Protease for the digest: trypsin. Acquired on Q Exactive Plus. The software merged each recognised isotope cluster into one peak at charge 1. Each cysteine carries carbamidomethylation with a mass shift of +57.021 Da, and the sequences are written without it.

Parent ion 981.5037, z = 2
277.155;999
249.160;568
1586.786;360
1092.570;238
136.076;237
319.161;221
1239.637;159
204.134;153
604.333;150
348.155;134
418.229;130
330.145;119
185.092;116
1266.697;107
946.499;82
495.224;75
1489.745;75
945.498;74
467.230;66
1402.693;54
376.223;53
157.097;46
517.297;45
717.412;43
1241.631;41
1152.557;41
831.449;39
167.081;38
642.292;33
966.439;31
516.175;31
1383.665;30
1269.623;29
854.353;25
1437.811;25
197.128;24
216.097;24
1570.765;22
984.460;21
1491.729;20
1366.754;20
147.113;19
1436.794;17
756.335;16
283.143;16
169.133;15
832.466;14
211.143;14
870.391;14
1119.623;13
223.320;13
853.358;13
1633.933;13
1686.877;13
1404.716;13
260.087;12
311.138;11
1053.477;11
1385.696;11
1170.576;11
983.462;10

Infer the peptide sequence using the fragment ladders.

The 2+ precursor at m/z 981.5037 corresponds to a neutral mass of 1960.993 Da.

Series: y; read from: C-terminus; start: water plus a proton (19.018):
y1 147.113: +128.095 = K
y2 204.134: +57.021 = G
y3 319.161: +115.027 = D
y4 418.229: +99.068 = V
y5 517.297: +99.068 = V
y6 604.333: +87.036 = S
y7 717.412: +113.079 = L/I
y8 831.449: +114.037 = N
y9 945.498: +114.049 = N
y10 1092.570: +147.072 = F
y11 1239.637: +147.067 = F
y12 1402.693: +163.056 = Y
y14 1586.786: +184.093 = perhaps P + S (order unknown)
What remains between the final y ion and the whole peptide (MH+)? 375.21 = a stretch of undetermined residues

Stepping through the b ions from the N-terminus, beginning from a proton (1.007):
b2 277.155: +276.148 = perhaps L/I + Y (order unknown)
b3 376.223: +99.068 = V

What the steps support is [276.148]V[184.093]YFFNNLSVVDGK; they leave the rest open. Each L may be isoleucine.

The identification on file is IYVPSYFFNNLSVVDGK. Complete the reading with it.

Gap 276.148 -> IY (276.147)
Gap 184.093 -> PS (184.085)
The peptide's calculated mass is 1960.993 Da.

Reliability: 99%
Fragment ions:
147.113,y1 +K
204.134,y2 +G
319.161,y3 +D
418.229,y4 +V
517.297,y5 +V
604.333,y6 +S
717.412,y7 +L
831.449,y8 +N
945.498,y9 +N
1092.570,y10 +F
1239.637,y11 +F
1402.693,y12 +Y
1586.786,y14 +PS
277.155,b2 +IY
376.223,b3 +V
249.160,a2
157.097,int(PS-CO)
167.081,int(PS-H2O)
169.133,int(VP-CO)
185.092,int(PS)
197.128,int(VP)
283.143,int(YF-CO)
311.138,int(YF)
330.145,int(PSY-H2O)
348.155,int(PSY)
495.224,int(PSYF)
642.292,int(PSYFF)
756.335,int(PSYFFN)
136.076,imm(Y)
946.499,y9 isotope